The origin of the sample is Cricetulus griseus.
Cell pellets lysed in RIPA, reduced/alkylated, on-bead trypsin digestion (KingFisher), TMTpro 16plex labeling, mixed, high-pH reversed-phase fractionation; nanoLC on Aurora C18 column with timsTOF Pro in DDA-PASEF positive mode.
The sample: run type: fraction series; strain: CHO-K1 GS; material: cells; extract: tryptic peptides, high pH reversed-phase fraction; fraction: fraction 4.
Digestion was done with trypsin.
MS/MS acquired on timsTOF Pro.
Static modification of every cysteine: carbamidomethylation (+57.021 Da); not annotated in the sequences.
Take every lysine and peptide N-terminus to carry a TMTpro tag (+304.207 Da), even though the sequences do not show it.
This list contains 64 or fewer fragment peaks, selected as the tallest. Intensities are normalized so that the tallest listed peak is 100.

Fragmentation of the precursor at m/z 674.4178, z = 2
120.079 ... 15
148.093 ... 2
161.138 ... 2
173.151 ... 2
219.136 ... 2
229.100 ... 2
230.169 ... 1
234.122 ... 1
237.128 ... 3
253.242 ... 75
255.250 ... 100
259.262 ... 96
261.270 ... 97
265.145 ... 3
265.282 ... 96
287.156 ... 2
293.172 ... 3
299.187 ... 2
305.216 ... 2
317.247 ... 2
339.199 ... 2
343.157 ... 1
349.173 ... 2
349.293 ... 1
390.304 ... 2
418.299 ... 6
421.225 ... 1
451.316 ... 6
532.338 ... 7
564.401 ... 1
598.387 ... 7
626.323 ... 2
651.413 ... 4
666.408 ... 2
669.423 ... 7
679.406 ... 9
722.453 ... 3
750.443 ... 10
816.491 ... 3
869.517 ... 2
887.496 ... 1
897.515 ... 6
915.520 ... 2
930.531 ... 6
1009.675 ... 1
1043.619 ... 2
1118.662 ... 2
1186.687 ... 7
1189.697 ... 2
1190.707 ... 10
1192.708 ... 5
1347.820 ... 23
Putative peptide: GGIFAFK - 40%
Observed mass: 1346.821 Da
Interpreted peaks:
120.079 ... 15 imm. F
148.093 ... 2 ?
161.138 ... 2 ?
173.151 ... 2 ?
219.136 ... 2 ?
229.100 ... 2 ?
230.169 ... 1 ?
234.122 ... 1 ?
237.128 ... 3 ?
253.242 ... 75 ?
255.250 ... 100 ?
259.262 ... 96 ?
261.270 ... 97 ?
265.145 ... 3 ?
265.282 ... 96 ?
287.156 ... 2 ?
293.172 ... 3 ?
299.187 ... 2 ?
305.216 ... 2 ?
317.247 ... 2 ?
339.199 ... 2 ?
343.157 ... 1 ?
349.173 ... 2 ?
349.293 ... 1 ?
390.304 ... 2 ?
418.299 ... 6 ?
421.225 ... 1 ?
451.316 ... 6 y1
532.338 ... 7 b3
564.401 ... 1 ?
598.387 ... 7 y2
626.323 ... 2 ?
651.413 ... 4 y3-18
666.408 ... 2 ?
669.423 ... 7 y3
679.406 ... 9 b4
722.453 ... 3 a5
750.443 ... 10 b5
816.491 ... 3 y4
869.517 ... 2 a6
887.496 ... 1 ?
897.515 ... 6 b6
915.520 ... 2 ?
930.531 ... 6 ?
1009.675 ... 1 ?
1043.619 ... 2 ?
1118.662 ... 2 ?
1186.687 ... 7 ?
1189.697 ... 2 ?
1190.707 ... 10 ?
1192.708 ... 5 ?
1347.820 ... 23 precursor